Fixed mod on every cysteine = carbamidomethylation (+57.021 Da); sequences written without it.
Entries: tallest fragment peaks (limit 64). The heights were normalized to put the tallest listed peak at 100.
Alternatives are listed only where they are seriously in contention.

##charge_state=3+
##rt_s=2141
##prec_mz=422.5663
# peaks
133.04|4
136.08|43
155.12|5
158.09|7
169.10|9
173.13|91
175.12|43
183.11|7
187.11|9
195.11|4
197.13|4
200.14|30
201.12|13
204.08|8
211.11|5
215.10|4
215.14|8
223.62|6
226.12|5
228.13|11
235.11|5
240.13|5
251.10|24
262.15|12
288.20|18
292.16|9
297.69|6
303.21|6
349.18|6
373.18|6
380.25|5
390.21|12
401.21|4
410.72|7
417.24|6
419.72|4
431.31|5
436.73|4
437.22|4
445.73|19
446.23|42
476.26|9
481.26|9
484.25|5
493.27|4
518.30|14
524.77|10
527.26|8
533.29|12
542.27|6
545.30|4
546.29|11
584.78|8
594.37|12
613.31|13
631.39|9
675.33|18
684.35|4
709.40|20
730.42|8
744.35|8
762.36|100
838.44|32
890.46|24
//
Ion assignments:
175.12,y(1) +R
303.21,y(2) +K
431.31,y(3) +K
594.37,y(4) +Y
297.69,y(4)^2
709.40,y(5) +D
838.44,y(6) +E
419.72,y(6)^2
476.26,y(7)^2 +L
533.29,y(8)^2 +N
201.12,b(2) +SL
546.29,b(9)^2
158.09,y(1)-NH3
410.72,y(6)-H2O^2
524.77,y(8)-NH3^2
183.11,b(2)-H2O
173.13,a(2)
136.08,Imm-Y
Peptide matches:
- SLNLEDYKKR 99%
Modifications: none; Chemical formula: C55H92N16O18; Calculated monoisotopic mass: 1264.6776 Da; Precursor mass error: -0.4 ppm; Share of listed intensity explained: 39%; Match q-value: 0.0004

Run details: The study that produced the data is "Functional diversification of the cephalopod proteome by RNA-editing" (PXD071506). Organisms in this study: Homo sapiens and Doryteuthis pealeii. The protein sample was treated with trypsin for digestion. Instrument = Orbitrap Exploris 480; fragmentation = HCD.